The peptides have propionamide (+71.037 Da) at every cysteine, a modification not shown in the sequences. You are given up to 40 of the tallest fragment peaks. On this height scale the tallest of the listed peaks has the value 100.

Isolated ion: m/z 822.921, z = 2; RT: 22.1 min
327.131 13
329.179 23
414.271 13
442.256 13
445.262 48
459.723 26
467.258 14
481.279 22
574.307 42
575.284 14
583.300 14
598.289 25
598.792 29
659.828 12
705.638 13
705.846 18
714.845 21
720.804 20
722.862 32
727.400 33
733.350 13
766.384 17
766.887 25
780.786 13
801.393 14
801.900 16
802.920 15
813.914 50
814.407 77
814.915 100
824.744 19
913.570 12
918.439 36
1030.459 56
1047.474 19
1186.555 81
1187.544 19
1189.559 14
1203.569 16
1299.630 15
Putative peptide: LSQIGVENTEENRR (prob. 0.99)
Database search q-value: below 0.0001
Order taken from the database: G5-V6, N8-E10, N12-R14
Annotated peaks: 445.262 is y3, 574.307 is y4, 918.439 is y7, 459.723 is y7++, 1047.474 is y8, 1203.569 is y10, 722.862 is y12++, 766.384 is y13++, 329.179 is b3, 727.400 is b7, 1030.459 is y8-NH3, 1186.555 is y10-NH3, 1299.630 is y11-NH3, 481.279 is b5-H2O, 813.914 is parent-H2O++, 814.407 is parent-NH3++, 766.887 is y13++ M+1, 814.915 is parent-NH3++ M+1

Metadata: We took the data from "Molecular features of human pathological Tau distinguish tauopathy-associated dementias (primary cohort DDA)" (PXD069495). In terms of species, the sample is from Homo sapiens. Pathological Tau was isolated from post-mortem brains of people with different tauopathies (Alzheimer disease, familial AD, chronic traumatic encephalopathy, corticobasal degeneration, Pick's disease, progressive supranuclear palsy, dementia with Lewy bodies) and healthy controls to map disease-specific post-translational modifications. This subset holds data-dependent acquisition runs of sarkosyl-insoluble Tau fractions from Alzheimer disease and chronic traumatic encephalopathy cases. Sample conditions: material: cerebral cortex; clinical group: Alzheimer disease; extract: sarkosyl-insoluble fraction. Digest: trypsin. The instrument was timsTOF Pro.